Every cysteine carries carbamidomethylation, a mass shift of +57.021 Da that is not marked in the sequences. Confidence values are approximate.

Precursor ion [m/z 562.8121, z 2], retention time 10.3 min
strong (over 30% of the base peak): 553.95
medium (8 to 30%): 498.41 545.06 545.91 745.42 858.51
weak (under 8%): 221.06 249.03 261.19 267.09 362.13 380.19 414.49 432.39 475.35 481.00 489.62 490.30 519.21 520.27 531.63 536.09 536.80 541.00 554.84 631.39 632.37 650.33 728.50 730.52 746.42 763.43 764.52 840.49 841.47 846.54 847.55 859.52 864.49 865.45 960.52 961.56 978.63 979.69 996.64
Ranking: {"EHINRITNK": "confident"}
Modified residues: none
Theoretical neutral mass: 1123.6098 Da
Precursor mass error: -0.1 ppm
Explained intensity: 66%
Residues whose order the peaks leave open: N4-R5, N8-K9
What each peak is: y2+ at 261.19; y6+ at 745.42; y7+ at 858.51; y8++ at 498.41; b2+ at 267.09; b3+ at 380.19; b5+ at 650.33; b6+ at 763.43; b7+ at 864.49; y7-H2O+ at 840.49; y7-NH3+ at 841.47; b2-H2O+ at 249.03; b7-H2O+ at 846.54; b8-H2O+ at 960.52; p-H2O++ at 553.95; b6+ isotope at 764.52; b7-H2O+ isotope at 847.55; y7+ isotope at 859.52

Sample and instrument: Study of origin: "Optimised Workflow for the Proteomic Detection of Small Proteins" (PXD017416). Sample: Bacillus subtilis subsp. subtilis str. 168. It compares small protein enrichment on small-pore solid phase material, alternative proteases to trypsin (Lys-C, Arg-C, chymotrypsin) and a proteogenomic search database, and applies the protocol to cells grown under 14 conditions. Conditions of this sample: strain: 168 trp+; material: cells; extract: Lys-C digest; method: LTQ Orbitrap Elite, CID. The protease here was trypsin. The fragmentation method was CID. Fragments were measured at unit resolution, so match them within 0.5 m/z.